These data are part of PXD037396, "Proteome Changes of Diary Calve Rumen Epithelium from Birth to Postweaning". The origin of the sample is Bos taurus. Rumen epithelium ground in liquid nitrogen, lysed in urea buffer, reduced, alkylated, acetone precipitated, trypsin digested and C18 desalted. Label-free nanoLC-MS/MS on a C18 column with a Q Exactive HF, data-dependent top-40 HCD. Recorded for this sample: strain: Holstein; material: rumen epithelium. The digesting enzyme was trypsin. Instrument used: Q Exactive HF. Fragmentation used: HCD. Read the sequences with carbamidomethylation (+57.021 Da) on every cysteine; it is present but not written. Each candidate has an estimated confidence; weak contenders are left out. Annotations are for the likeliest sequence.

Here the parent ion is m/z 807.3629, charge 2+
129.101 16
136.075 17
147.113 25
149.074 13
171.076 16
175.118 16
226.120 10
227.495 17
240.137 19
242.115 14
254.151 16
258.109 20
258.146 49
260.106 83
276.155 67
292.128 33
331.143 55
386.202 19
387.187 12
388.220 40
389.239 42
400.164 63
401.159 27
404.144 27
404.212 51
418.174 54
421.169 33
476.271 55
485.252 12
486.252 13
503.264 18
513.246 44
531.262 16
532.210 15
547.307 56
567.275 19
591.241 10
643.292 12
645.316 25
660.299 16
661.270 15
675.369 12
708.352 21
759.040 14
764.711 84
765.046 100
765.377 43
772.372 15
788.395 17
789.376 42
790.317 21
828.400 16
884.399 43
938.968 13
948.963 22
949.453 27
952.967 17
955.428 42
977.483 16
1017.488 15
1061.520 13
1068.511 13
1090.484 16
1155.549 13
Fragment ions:
y1	175.118
y9	884.399
y10	955.428
y11	1068.511
y12	1155.549
Candidate: EEEASLAGGASGHQDR, very likely, 90%
Mods: none
Chemical formula: C63H100N22O28
Matched intensity: 7%
Organism: Bos taurus
Measured neutral mass: 1612.711 Da
Order taken from the database: E1-A4, G8-D15